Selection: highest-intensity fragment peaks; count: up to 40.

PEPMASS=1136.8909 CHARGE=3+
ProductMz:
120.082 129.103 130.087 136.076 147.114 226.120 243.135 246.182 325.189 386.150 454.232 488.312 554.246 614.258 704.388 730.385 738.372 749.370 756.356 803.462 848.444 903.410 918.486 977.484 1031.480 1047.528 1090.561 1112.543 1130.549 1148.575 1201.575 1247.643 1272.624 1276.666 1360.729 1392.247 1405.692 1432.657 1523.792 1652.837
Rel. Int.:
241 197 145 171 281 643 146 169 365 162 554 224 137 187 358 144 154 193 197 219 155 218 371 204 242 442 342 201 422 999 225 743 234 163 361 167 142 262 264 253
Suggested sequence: ELVDDLAM[+15.9949]QVAAC[+57.0215]PQVEYLVTEDVSEEIVK [99%]
PTMs: oxidation on M8 and carbamidomethylation on C13; Elemental formula: C147H238N34O54S2; Calculated monoisotopic mass: 3407.6364 Da; Mass error: +4.2 ppm; Backbone bonds with an ion: 18 of 29; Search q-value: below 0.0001; Measured neutral mass: 3407.651 Da; Stretches of unproven order: E1-L2, V3-Q9, P14-V16, S25-E26, E27-I28
Ion assignments: 147.114 y1 +K | 246.182 y2 +V | 488.312 y4 +EI | 704.388 y6 +SE | 803.462 y7 +V | 918.486 y8 +D | 1047.528 y9 +E | 1148.575 y10 +T | 1247.643 y11 +V | 1360.729 y12 +L | 1523.792 y13 +Y | 1652.837 y14 +E | 243.135 b2 +EL | 1031.480 b9 | 1130.549 b10 +V | 1201.575 b11 +A | 1272.624 b12 +A | 1432.657 b13 +C[+57.0215] | 129.103 y1-H2O | 130.087 y1-NH3 | 554.246 b5-H2O | 738.372 b7-H2O | 1112.543 b10-H2O | 226.120 int PQ | 325.189 int PQV | 386.150 int C[+57.0215]PQ | 454.232 int PQVE | 730.385 int PQVEYL | 136.076 Imm-Y

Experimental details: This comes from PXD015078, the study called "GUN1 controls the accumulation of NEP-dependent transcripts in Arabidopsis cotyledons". The sample is from Arabidopsis thaliana. Conditions of this sample: strain: Col-0; genotype: wild type; material: seedlings (cotyledons); treatment: none (no lincomycin); time: 6 days after sowing; extract: soluble protein fraction. The proteins had been digested by trypsin. The instrument was Q Exactive.